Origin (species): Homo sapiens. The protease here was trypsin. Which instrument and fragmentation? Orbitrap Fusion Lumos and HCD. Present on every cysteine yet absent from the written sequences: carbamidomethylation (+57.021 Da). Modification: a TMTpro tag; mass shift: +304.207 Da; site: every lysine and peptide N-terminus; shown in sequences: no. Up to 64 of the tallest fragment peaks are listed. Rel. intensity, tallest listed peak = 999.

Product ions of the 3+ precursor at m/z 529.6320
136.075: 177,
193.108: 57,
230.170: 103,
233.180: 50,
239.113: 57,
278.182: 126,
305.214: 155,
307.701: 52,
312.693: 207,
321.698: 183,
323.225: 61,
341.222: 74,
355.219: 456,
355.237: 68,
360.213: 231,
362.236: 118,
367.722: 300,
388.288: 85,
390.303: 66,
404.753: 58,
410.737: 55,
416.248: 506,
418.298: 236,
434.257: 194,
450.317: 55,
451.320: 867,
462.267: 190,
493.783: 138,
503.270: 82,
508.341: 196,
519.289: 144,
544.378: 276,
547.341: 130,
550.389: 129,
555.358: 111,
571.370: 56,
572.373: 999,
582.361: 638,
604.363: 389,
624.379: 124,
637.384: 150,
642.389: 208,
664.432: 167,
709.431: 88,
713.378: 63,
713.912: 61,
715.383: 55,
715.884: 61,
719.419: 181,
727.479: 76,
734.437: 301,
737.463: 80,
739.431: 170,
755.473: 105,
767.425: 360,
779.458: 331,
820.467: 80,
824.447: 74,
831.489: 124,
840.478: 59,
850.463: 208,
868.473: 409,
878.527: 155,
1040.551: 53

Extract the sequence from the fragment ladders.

Neutral precursor mass: 1585.874 Da, from m/z 529.6320 at charge 3+.

Take water plus a proton (19.018) as the start and read the y series from the C-terminus:
y1 451.320: +432.302 = K(+304.21)
y2 582.361: +131.041 = M
y3 719.419: +137.058 = H
y4 820.467: +101.048 = T
y6 1040.551: +220.084 = tentatively G + Y, order unknown
From the end of the y ladder to the whole peptide (MH+): 546.33 = tentatively E + L/I, after taking off the terminal +304.21, order unknown

b series, N-terminal residue first, counted from a proton (1.007):
b1 434.257: +433.250 = E with the terminal +304.21
b2 547.341: +113.084 = L/I
b3 604.363: +57.022 = G
b4 767.425: +163.062 = Y
b5 868.473: +101.048 = T
Last b ion to MH+ minus water: 700.40 = a stretch that the mass alone does not identify

EIGYTHMK, calculated mass 1585.878 Da, is the peptide that was matched. Caveat: nothing in these steps tells L from I.

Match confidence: 99%
Explained peaks: immonium Y 136.08, whole tag 305.21, y3++ 360.21, y4++ 410.74, b1 434.26, y1 451.32, b6++ 503.27, b2 547.34, y2 582.36, b3 604.36, y3 719.42, a4 739.43, b4 767.43, y4 820.47, a5 840.48, b5-H2O 850.46, b5 868.47, y6 1040.55